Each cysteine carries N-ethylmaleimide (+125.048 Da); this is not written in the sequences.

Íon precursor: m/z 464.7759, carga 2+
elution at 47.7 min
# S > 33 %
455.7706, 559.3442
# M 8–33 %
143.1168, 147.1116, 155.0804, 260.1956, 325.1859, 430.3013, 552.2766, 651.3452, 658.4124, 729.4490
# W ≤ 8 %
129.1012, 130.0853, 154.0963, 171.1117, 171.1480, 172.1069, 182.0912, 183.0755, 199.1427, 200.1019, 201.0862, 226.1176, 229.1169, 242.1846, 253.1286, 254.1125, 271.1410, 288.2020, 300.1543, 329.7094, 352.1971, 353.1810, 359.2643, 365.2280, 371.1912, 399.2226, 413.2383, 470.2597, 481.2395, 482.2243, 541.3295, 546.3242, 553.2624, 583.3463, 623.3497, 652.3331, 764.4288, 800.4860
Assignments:
147.1116	y1
260.1956	y2
359.2643	y3
430.3013	y4
559.3442	y5
658.4124	y6
329.7094	y6^2
729.4490	y7
365.2280	y7^2
800.4860	y8
200.1019	b2
271.1410	b3
129.1012	y1-18
130.0853	y1-17
242.1846	y2-18
541.3295	y5-18
182.0912	b2-18
183.0755	b2-17
253.1286	b3-18
254.1125	b3-17
352.1971	b4-18
353.1810	b4-17
481.2395	b5-18
482.2243	b5-17
552.2766	b6-18
553.2624	b6-17
651.3452	b7-18
652.3331	b7-17
764.4288	b8-18
172.1069	a2
455.7706	p-18^2
143.1168	AV-28 internal
171.1117	AV internal
201.0862	EA internal
229.1169	VE internal
300.1543	AVE internal
371.1912	AAVE internal
399.2226	VEAV internal
413.2383	EAVL internal
Call: QAAVEAVLK
Conf.: 99%
Lower-ranked matches: -
Modified residues: none
Precursor mass error: -1.8 ppm
Explained intensity: 91%
Backbone bonds with an ion: 8 of 8
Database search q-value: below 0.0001
Observed mass: 927.537 Da
Termini: one end was not made by the enzyme

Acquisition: The study's record names Yarrowia lipolytica and Rhodotorula toruloides. Sample conditions: strain: IFO0880; material: cells; method: label-free data-dependent acquisition, Orbitrap Fusion Lumos. Digestion was done with trypsin. Fragmented by HCD.